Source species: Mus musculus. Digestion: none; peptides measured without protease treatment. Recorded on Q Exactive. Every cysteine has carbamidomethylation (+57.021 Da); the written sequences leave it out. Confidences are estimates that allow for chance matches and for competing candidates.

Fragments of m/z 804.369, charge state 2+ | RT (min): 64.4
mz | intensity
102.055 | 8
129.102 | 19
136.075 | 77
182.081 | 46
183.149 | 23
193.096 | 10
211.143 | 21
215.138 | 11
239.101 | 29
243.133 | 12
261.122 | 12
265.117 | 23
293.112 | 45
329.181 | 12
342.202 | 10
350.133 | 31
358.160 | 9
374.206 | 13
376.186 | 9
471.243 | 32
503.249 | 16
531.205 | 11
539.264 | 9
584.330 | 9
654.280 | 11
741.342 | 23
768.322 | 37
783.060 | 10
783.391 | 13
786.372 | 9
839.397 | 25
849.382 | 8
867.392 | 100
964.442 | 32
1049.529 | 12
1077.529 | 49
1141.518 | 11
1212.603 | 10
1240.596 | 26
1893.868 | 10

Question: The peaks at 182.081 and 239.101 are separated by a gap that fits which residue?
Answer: The gap is 57.020, which matches glycine (G), residue mass 57.021.

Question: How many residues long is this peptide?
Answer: 15 residues.

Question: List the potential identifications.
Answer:
#1 SGDGVTHNVPIYEGY (very high)

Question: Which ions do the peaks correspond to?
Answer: 867.392 (b9); 136.075 (immonium Y); 1077.529 (b11); 182.081 (y1); 293.112 (YE internal); 768.322 (b8); 964.442 (b10); 350.133 (y3-H2O); 239.101 (y2); 1240.596 (b12); 839.397 (a9); 265.117 (YE-CO internal); 741.342 (y6); 183.149 (PI-CO internal); 211.143 (PI internal); 503.249 (PIYE internal); 374.206 (PIY internal); 1049.529 (a11); 654.280 (b7); 531.205 (y4); 539.264 (b11^2); 102.055 (immonium E); 849.382 (b9-H2O)